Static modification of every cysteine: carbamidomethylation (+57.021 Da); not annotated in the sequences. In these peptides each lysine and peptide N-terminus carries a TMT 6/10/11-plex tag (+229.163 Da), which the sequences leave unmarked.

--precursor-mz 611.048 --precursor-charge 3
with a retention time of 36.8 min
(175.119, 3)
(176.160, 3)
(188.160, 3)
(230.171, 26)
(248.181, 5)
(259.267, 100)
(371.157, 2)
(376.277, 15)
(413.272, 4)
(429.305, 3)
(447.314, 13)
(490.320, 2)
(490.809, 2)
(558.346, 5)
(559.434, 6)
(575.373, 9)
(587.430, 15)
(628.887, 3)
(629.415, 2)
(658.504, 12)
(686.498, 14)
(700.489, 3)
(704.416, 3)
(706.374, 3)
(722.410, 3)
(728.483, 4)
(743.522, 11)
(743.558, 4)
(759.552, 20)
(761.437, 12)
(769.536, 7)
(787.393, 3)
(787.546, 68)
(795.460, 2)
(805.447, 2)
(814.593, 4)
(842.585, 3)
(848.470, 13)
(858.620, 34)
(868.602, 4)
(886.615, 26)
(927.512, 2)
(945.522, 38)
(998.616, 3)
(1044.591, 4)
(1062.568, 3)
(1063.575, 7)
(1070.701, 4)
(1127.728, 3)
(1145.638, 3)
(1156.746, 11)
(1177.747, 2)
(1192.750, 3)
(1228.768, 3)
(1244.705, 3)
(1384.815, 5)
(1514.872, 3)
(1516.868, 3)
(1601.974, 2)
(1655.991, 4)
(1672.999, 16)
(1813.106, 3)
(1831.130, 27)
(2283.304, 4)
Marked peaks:
376.277 y1
447.314 y2
575.373 y3
704.416 y4
761.437 y5
848.470 y6
945.522 y7
1044.591 y8
1145.638 y9
1244.705 y10
587.430 b1
686.498 b2
787.546 b3
886.615 b4
1070.701 b6
1127.728 b7
628.887 b8++
1384.815 b9
429.305 y2-H2O
558.346 y3-NH3
927.512 y7-H2O
769.536 b3-H2O
868.602 b4-H2O
559.434 a1
658.504 a2
759.552 a3
858.620 a4
1831.130 parent
371.157 internal PSGE
230.171 cleaved tag
Top candidate: KVTVPSGEQAK
Reliability: almost certain
Mods: only the fixed ones; Molecular formula: C73[13C]12H146N17[15N]3O23; Monoisotopic mass: 1830.1183 Da; Bond coverage: 10 of 10; Taxon: Bacillus subtilis; Neutral mass: 1830.122 Da; Residues whose order the peaks leave open: none

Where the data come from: Sample organism: Bacillus subtilis PY79. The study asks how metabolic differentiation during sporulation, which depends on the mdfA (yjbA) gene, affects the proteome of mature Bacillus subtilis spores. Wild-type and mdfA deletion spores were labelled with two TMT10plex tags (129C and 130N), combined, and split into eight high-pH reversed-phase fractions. Sample details: strain: PY79; material: mature spores; extract: high pH reversed-phase peptide fraction; fraction: 6. Proteolysis was carried out with trypsin. The mass spectrometer used for acquisition was Orbitrap Fusion.